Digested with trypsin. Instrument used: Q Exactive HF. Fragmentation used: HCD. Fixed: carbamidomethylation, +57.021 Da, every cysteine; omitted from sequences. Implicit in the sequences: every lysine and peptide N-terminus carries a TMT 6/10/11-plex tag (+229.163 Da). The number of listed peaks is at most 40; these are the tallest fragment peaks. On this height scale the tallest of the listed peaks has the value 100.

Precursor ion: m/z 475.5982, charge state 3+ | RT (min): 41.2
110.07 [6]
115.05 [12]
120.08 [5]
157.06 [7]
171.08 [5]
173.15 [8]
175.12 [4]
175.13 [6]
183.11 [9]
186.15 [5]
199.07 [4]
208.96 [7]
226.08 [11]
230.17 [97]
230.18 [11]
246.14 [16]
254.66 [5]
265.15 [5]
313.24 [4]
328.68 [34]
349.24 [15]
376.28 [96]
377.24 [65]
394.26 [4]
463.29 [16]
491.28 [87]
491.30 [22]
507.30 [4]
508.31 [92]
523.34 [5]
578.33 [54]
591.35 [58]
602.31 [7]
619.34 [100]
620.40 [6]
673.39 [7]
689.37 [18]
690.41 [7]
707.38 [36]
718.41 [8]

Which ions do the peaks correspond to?
120.08 [imm F], 230.17 [cleaved tag], 349.24 [a1], 376.28 [y1], 377.24 [b1], 463.29 [a2], 491.28 [b2], 491.30 [y2], 578.33 [y3], 591.35 [a3], 602.31 [b3-NH3], 619.34 [b3], 689.37 [y4-H2O], 690.41 [a4], 707.38 [y4], 718.41 [b4]

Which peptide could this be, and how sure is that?
FNQVESDK
Confidence in the match: 99%

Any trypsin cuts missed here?
There are none.